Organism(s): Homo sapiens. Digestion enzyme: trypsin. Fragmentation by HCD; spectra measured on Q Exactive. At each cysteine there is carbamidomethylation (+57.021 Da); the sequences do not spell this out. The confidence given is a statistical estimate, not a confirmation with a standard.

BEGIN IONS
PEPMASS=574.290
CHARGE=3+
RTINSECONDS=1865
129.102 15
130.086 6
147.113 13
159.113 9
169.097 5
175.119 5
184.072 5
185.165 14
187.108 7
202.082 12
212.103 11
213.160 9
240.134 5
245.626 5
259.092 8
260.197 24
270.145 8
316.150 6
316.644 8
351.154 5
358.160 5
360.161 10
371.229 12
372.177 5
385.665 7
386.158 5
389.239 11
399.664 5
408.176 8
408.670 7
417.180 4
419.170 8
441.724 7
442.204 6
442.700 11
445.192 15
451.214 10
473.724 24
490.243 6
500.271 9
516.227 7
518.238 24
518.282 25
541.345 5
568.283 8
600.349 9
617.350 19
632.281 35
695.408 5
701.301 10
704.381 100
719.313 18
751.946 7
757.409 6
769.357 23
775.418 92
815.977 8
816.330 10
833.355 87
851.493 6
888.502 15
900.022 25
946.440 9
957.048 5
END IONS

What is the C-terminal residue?
Lysine (K).

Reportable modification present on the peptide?
Yes; oxidation on M3.

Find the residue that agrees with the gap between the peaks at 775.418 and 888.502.
gap=113.084; residue=leucine or isoleucine (L/I); residue mass=113.084

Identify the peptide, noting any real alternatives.
DRM(ox)VNSNLASVEELK - 0.99

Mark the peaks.
y6 = 704.381; y7 = 775.418; b7 = 833.355; b5 = 632.281; y4 = 518.282; b4 = 518.238; b8^2 = 473.724; y2 = 260.197; b7-CH4SO = 769.357; y5 = 617.350; b6 = 719.313; y1-H2O = 129.102; y8 = 888.502; int(SVEE) = 445.192; y1 = 147.113; int(NS) = 202.082; y3-H2O = 371.229; y3 = 389.239; b7-NH3 = 816.330; b6-H2O = 701.301; b6^2 = 360.161; y4-H2O = 500.271; int(SV-CO) = 159.113; b8 = 946.440; b5^2 = 316.644; int(EE) = 259.092; precursor-H2O^3 = 568.283; b3 = 419.170; b7-H2O^2 = 408.176; b7-NH3^2 = 408.670; int(SV) = 187.108; y1-NH3 = 130.086; a4 = 490.243; int(SVE) = 316.150; y7-H2O = 757.409; int(VEE) = 358.160; int(NS-H2O) = 184.072; int(SV-H2O) = 169.097; int(EEL) = 372.177; b6-H2O^2 = 351.154; b7^2 = 417.180

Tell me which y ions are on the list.
y1, y2, y3, y4, y5, y6, y7 and y8.

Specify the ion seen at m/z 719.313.
The identity of the m/z 719.313 peak is b6: the first 6 residues (DRMVNS), charge 1+.